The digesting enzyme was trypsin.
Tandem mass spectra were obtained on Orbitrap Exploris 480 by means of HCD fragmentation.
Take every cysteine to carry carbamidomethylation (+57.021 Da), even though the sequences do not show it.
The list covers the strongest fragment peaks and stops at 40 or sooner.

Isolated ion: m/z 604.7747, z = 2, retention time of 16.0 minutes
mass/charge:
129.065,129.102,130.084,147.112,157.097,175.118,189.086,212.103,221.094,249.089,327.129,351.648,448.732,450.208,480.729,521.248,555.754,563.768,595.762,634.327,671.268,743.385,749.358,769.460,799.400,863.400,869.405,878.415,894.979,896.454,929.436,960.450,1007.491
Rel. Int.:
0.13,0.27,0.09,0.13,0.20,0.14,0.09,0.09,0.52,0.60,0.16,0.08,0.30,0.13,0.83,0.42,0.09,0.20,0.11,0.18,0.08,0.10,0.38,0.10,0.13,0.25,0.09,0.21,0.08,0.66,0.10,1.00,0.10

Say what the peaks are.
m/z 175.118: y1 +R
m/z 450.208: y3 +QM[+15.9949]
m/z 521.248: y4 +A
m/z 634.327: y5 +L
m/z 749.358: y6 +D
m/z 863.400: y7 +N
m/z 960.450: y8 +P
m/z 480.729: y8²⁺
m/z 249.089: b2 +M[+15.9949]T
m/z 799.400: y7-CH4SO
m/z 896.454: y8-CH4SO
m/z 448.732: y8-CH4SO²⁺
m/z 671.268: b6-NH3
m/z 221.094: a2
m/z 595.762: parent-H2O²⁺
m/z 212.103: internal PN
m/z 327.129: internal PND

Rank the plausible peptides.
#1 M[+15.9949]TPNDLAQM[+15.9949]R | secure, 99%

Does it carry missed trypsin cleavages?
No site was missed.